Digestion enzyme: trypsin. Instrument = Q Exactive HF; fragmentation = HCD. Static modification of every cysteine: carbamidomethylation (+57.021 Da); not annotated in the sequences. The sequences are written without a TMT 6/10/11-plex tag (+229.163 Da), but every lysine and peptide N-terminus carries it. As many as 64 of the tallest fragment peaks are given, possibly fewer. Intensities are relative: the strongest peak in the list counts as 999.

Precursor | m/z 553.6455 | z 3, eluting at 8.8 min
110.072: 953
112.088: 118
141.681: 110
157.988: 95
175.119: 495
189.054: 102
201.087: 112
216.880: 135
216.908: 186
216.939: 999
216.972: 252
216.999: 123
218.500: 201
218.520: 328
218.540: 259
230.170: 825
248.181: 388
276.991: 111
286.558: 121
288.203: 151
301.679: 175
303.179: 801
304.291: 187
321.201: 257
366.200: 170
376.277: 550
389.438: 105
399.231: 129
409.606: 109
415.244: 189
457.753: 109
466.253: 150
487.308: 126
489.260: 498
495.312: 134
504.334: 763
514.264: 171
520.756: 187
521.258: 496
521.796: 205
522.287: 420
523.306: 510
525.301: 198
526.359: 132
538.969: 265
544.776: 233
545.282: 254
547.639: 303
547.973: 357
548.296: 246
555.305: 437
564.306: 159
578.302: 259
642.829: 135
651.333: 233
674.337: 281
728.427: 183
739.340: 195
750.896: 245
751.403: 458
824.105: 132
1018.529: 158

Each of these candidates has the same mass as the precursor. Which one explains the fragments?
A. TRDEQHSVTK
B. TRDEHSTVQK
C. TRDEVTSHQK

Answer: C
Series b and y, matched ions: 3 for A, 5 for B and 10 for C.

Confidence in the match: 0.99
Fragment annotation: 110.072 = imm H, 112.088 = imm R-17, 230.170 = cleaved tag, 301.679 = b3^2, 321.201 = y3^2, 366.200 = b4^2, 376.277 = y1, 415.244 = y5^2, 466.253 = b6^2, 487.308 = y2-17, 504.334 = y2, 547.639 = p-18^3, 547.973 = p-17^3, 578.302 = b8^2, 728.427 = y4, 1018.529 = b7